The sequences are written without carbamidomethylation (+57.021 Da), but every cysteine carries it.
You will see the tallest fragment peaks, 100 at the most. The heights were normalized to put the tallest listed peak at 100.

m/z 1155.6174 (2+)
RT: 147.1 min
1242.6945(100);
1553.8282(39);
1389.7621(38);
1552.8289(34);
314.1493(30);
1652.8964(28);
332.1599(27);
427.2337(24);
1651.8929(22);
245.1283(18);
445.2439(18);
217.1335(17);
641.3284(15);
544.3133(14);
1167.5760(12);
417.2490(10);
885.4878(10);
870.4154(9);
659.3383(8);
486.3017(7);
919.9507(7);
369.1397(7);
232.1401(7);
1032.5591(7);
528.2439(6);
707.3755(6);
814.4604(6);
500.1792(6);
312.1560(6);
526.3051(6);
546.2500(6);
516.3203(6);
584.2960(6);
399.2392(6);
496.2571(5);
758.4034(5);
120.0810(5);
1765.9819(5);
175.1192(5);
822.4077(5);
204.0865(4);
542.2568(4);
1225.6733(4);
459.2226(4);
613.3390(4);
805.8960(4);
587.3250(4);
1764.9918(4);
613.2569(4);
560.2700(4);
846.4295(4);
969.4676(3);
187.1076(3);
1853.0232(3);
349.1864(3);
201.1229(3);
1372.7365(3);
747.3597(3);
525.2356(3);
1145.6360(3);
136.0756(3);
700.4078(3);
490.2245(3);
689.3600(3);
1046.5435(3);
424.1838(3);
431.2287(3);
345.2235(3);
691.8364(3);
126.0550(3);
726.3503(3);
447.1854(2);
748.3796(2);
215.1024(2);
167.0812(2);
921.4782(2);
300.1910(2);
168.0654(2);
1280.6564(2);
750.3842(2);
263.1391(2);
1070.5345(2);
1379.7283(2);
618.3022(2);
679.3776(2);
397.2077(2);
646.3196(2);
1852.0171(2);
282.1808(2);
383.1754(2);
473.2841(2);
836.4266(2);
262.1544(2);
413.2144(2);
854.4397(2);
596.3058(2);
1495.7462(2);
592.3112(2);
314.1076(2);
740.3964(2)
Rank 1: DVPFSIVYFPLFANLNQLGR (99%)
Chemical formula: C111H164N26O28; Error: -0.3 ppm; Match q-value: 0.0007; Protein's organism: Mus musculus
What each peak is: y11+ at 1242.6945; y13+ 13C at 1553.8282; y12+ at 1389.7621; y13+ at 1552.8289; PFS-H2O internal at 314.1493; y14+ 13C at 1652.8964; PFS internal at 332.1599; y14+ at 1651.8929; PF internal at 245.1283; PFSI internal at 445.2439; PF-CO internal at 217.1335; b6-H2O+ at 641.3284; PFSIV internal at 544.3133; y8+ at 885.4878; b6+ at 659.3383; y2+ at 232.1401; y9+ at 1032.5591; b5-H2O+ at 528.2439; PFSIVY internal at 707.3755; y7+ at 814.4604; b3+ at 312.1560; b5+ at 546.2500; b7+ at 758.4034; immonium F at 120.0810; y15+ 13C at 1765.9819; y1+ at 175.1192; y11-NH3+ at 1225.6733; b4+ at 459.2226; y11-NH3++ at 613.3390; y5+ at 587.3250; y15+ at 1764.9918; a2+ at 187.1076; y16+ 13C at 1853.0232; SI internal at 201.1229; y12-NH3+ at 1372.7365; y10+ at 1145.6360; immonium Y at 136.0756; y6+ at 700.4078; a4+ at 431.2287; y3+ at 345.2235; b2+ at 215.1024; b8+ at 921.4782; SIV internal at 300.1910; VY internal at 263.1391; y16+ at 1852.0171; SIV-H2O internal at 282.1808; y4+ at 473.2841; ANLN internal at 413.2144; b7-H2O+ at 740.3964

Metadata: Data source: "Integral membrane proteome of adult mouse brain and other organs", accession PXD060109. The biological material was derived from Mus musculus. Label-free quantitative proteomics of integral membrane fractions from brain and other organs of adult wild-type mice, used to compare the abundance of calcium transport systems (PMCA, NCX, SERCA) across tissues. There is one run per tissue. Peptides were generated by digestion with trypsin.